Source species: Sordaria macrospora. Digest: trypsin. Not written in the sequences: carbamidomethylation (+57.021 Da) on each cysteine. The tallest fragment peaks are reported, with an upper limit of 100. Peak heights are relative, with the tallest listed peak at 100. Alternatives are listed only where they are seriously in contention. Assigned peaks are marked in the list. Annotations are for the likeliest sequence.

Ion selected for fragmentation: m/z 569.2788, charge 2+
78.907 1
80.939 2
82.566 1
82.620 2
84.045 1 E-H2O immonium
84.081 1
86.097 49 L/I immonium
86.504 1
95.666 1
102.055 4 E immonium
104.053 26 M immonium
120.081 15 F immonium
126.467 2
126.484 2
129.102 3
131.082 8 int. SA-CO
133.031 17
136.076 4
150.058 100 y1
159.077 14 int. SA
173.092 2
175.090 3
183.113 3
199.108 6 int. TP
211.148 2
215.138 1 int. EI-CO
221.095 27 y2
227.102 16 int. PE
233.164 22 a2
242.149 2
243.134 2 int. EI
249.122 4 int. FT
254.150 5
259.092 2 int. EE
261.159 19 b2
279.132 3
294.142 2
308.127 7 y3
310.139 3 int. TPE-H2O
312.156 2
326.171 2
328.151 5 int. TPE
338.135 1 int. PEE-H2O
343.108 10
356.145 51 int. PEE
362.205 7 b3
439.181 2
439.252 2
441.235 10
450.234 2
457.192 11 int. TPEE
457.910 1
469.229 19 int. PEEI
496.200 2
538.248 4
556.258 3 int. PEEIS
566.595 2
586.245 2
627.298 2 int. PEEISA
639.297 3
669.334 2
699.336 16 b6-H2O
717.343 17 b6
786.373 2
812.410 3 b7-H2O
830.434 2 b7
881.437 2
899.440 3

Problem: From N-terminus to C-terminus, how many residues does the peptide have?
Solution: Number of residues: 10.

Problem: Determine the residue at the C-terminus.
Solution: Methionine (M).

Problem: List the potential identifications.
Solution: IFTPEEISAM [99%]

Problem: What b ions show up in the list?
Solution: b2, b3, b6 and b7.

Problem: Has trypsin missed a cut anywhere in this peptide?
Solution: None were missed.